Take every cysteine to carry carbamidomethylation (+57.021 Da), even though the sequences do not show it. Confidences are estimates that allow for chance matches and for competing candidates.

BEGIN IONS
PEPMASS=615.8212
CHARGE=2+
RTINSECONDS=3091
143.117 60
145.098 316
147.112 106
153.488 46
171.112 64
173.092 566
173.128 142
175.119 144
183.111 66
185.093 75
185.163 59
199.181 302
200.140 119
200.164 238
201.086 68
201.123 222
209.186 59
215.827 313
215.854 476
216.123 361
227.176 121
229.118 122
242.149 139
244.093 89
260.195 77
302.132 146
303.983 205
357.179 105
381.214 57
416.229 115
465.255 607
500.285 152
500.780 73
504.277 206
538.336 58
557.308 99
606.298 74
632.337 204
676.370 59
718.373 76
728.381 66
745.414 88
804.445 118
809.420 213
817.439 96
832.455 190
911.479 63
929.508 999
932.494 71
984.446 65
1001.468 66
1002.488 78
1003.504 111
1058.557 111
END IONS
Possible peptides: {"TAEPSLQSLER": "almost certain"}
PTMs: none
Monoisotopic mass: 1229.6252 Da
Backbone bonds with an ion: 7 of 10
Protein: Protein tweety homolog (TTYH3, A0A3Q1M2Y5)
Species: Bos taurus
Order not shown by the fragments: T1-A2, S8-E10
Labelled peaks:
145.098 → a2
173.092 → b2
173.128 → internal SL-28
175.119 → y1
183.111 → internal SL-18
185.093 → internal PS
201.086 → internal AE
201.123 → internal SL
242.149 → internal LQ
302.132 → b3
465.255 → y8(2+)
504.277 → y4
632.337 → y5
745.414 → y6
832.455 → y7
929.508 → y8
1058.557 → y9

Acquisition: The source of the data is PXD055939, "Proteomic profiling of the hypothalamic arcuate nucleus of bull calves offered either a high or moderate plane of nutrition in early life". Sample species: Bos taurus. Sample details: material: hypothalamic arcuate nucleus. Digestion of the proteins employed trypsin. Acquisition: HCD on Q Exactive HF.